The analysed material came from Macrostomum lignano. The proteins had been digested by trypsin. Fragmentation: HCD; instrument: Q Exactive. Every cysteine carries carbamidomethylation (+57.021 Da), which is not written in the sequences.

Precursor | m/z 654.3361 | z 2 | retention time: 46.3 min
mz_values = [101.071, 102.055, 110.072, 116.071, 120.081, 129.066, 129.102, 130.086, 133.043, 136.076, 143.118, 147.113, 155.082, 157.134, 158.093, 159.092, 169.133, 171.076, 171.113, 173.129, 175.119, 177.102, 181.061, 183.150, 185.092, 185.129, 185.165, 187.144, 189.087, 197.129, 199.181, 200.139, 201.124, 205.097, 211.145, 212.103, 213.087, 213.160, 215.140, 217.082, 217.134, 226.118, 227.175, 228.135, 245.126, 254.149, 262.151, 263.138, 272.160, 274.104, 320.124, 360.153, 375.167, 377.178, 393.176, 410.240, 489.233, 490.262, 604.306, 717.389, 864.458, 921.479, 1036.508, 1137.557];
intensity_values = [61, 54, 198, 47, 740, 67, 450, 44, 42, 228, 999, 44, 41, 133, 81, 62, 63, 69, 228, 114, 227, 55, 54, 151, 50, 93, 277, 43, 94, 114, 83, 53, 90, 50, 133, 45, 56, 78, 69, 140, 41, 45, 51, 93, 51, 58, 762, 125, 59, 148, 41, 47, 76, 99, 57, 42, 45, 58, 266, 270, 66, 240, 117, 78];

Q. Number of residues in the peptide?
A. 12 residues.

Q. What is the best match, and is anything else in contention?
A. GITDGFLNLDSR, near certain, 99%

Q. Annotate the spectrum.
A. 120.081 is imm F; 143.118 is a2; 158.093 is y1-NH3; 171.113 is b2; 175.119 is y1; 177.102 is internal GF-CO; 187.144 is internal IT-CO; 189.087 is internal TD-CO; 197.129 is internal IT-H2O; 200.139 is internal LN-CO; 205.097 is internal GF; 215.140 is internal IT; 217.082 is internal TD; 228.135 is internal LN; 245.126 is y2-NH3; 254.149 is b3-H2O; 262.151 is y2; 272.160 is b3; 274.104 is internal TDG; 320.124 is internal DGF; 360.153 is y3-NH3; 377.178 is y3; 490.262 is y4; 604.306 is y5; 717.389 is y6; 864.458 is y7; 921.479 is y8; 1036.508 is y9; 1137.557 is y10

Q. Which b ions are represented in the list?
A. b2 and b3.

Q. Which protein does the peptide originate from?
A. PPM-type phosphatase domain-containing protein (BOX15_Mlig005523g1, A0A267H0E2), residues 117 to 128 (shared; other genes: 1).

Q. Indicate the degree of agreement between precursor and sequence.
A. The expected m/z is 654.3331, making the error +4.5 ppm.

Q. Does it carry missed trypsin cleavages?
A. Missed cleavages: none.